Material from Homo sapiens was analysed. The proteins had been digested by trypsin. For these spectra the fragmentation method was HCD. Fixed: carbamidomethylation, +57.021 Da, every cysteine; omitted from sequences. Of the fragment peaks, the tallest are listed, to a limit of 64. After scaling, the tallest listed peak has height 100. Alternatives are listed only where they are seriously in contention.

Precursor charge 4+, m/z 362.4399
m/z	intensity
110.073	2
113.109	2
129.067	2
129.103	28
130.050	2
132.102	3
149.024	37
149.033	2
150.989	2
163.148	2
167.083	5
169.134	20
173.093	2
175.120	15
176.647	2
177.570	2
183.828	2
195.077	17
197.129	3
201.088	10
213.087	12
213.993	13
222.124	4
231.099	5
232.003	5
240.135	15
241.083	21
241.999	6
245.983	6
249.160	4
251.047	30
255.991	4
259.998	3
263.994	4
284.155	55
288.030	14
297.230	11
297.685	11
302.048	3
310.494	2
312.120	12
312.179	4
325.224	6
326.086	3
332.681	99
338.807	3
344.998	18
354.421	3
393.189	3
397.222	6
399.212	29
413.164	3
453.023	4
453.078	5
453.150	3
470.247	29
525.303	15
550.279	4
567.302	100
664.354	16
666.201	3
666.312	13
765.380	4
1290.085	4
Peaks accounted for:
m/z 567.302: y5
m/z 332.681: y6++
m/z 284.155: y5++
m/z 399.212: y3
m/z 470.247: y4
m/z 241.083: b2-H2O
m/z 169.134: PV-CO internal
m/z 664.354: y6
m/z 175.120: y1
m/z 666.312: b6-H2O
m/z 312.120: b3-H2O
m/z 201.088: EA internal
m/z 325.224: KPV internal
m/z 231.099: a2
m/z 550.279: y5-NH3
m/z 312.179: y2
m/z 765.380: b7-H2O
m/z 222.124: y6+++
m/z 197.129: PV internal
m/z 393.189: PASH internal
m/z 173.093: EA-CO internal
m/z 110.073: imm. H
Rank 1: EEAEKPVPPASHR
Confidence: 0.99
Modifications: none
Theoretical neutral mass: 1445.7263 Da
Precursor mass error: +2.9 ppm
Share of listed intensity explained: 59%
Bond coverage: 6 of 12
From protein: Epsin-3 (EPN3, Q9H201)
Neutral mass: 1445.730 Da